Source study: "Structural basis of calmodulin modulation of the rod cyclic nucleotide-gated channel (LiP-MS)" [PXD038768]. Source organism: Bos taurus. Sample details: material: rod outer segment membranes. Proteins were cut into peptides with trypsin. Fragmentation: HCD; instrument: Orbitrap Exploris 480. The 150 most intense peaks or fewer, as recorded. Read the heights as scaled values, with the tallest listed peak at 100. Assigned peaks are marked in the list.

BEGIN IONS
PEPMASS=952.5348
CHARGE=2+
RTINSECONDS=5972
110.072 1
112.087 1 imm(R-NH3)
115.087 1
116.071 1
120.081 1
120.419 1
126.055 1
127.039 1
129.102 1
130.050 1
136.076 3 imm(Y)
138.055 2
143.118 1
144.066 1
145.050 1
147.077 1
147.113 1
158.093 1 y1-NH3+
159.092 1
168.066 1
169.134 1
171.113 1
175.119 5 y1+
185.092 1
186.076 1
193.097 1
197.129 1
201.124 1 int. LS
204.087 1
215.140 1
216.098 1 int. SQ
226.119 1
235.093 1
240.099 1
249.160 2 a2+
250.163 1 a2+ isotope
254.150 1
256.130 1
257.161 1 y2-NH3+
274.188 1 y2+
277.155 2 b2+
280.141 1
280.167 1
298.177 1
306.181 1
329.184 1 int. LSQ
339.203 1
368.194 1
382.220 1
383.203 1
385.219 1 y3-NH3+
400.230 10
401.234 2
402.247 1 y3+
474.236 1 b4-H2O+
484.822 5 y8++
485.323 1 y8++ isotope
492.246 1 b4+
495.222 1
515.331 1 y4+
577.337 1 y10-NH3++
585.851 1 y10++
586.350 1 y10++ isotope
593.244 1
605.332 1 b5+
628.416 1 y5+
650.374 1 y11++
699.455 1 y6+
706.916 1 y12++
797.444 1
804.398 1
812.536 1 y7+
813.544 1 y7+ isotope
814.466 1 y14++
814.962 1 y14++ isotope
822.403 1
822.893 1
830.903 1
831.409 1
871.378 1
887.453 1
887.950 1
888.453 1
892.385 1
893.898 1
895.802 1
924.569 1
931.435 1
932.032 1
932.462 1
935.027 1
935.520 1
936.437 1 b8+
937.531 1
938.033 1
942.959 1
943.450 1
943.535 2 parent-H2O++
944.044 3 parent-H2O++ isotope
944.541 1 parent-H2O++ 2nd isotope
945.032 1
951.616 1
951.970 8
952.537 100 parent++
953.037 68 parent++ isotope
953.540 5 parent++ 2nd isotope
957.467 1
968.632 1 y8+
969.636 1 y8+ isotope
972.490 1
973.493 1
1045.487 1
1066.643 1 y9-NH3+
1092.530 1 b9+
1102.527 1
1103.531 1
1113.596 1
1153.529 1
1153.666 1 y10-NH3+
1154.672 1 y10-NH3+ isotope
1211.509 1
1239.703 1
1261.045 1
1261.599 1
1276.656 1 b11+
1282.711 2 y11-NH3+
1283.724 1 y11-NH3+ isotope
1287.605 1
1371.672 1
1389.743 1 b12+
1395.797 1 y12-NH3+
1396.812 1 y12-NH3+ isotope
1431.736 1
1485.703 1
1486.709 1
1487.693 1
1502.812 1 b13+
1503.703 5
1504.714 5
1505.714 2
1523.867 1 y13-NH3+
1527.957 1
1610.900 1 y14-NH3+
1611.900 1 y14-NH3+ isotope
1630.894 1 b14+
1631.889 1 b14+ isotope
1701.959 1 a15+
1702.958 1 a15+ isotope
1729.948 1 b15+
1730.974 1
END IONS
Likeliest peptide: YLSQIESDRLALLQVR (very high)
Elemental formula: C84H142N24O26
Calculated monoisotopic mass: 1903.0527 Da
Error: +1.2 ppm
Intensity explained: 76%
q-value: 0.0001
Source protein: hexokinase (HK1, A0A3Q1M0F0)
Protein positions: 864-879